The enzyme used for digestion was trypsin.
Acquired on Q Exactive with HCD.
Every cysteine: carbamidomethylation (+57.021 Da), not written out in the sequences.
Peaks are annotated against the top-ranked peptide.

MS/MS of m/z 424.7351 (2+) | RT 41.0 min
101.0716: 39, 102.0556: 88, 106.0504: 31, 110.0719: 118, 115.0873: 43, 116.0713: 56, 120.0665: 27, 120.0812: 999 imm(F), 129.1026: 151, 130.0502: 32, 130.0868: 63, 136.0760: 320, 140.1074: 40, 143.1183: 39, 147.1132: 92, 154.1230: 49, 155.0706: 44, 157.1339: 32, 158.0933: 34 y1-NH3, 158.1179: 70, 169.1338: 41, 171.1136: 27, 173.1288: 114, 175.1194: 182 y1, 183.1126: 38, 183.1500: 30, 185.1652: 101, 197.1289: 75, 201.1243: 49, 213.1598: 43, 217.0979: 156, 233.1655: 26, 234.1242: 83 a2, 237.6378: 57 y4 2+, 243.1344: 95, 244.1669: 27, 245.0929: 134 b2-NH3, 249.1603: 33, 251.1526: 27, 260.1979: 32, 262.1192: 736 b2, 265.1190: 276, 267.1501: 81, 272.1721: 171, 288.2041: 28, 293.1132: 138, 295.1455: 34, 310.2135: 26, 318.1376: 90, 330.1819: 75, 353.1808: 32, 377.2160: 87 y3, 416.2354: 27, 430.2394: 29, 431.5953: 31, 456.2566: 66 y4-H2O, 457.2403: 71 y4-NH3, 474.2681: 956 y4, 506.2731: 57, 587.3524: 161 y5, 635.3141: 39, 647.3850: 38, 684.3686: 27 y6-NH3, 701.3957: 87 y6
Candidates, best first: {"FNIPTTR": "99%"}
Molecular formula: C38H61N11O11
Calculated monoisotopic mass: 847.4552 Da
Error: +0.5 ppm
Share of listed intensity explained: 52%
Order not fixed by the main ion series: none